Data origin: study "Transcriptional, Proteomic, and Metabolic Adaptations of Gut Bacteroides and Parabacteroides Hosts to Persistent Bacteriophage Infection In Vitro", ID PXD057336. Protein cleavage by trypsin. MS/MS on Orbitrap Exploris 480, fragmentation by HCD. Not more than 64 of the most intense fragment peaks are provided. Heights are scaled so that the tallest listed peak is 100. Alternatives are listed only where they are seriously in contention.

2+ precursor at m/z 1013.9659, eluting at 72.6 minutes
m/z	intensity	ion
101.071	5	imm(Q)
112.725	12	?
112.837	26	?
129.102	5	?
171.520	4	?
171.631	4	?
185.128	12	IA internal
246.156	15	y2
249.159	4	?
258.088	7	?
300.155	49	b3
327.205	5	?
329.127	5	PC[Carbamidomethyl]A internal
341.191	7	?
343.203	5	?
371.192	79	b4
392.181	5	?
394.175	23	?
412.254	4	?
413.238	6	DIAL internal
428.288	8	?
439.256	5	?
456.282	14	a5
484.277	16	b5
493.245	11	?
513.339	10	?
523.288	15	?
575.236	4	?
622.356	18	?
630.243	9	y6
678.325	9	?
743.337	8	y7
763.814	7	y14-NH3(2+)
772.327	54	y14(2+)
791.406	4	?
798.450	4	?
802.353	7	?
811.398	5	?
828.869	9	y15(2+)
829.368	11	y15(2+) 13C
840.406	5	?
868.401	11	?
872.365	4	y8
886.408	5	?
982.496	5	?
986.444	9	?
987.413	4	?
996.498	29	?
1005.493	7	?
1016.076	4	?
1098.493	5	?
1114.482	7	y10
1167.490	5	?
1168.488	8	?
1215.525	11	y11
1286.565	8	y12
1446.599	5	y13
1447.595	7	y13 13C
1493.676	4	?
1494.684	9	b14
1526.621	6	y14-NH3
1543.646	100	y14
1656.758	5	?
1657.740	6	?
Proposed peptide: ADIALPC[Carbamidomethyl]ATQNELN[Ammonia-loss]GDDAR
Estimated probability: 70%
Alternative assignments: something else (prob. 30%)
Neutral mass: 2025.917 Da